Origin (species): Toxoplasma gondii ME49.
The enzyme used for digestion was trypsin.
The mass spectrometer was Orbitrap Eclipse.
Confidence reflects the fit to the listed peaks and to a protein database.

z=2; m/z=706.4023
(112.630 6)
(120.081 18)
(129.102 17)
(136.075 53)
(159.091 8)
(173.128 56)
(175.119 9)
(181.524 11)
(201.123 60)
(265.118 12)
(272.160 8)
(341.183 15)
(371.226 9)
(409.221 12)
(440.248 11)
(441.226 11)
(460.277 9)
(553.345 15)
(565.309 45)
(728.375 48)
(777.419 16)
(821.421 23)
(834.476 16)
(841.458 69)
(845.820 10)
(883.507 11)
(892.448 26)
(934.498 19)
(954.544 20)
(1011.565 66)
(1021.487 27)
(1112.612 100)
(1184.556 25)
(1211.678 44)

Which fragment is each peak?
175.119,y1 +R
409.221,y3 +FS
565.309,y5 +GV
728.375,y6 +Y
841.458,y7 +L
954.544,y8 +I
1011.565,y9 +G
1112.612,y10 +T
1211.678,y11 +V
201.123,b2 +SI
440.248,b5-H2O
173.128,a2
272.160,int(TGI)
371.226,int(IVTG)
120.081,immonium F
136.075,immonium Y

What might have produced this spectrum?
1. SIVTGILYGVFSR (prob. 99%)

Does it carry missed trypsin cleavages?
Zero missed sites.

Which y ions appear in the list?
y1, y3, y5, y6, y7, y8, y9, y10 and y11.

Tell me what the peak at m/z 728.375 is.
Ion y6 is the peak at m/z 728.375: the last 6 residues (YGVFSR), charge 1+.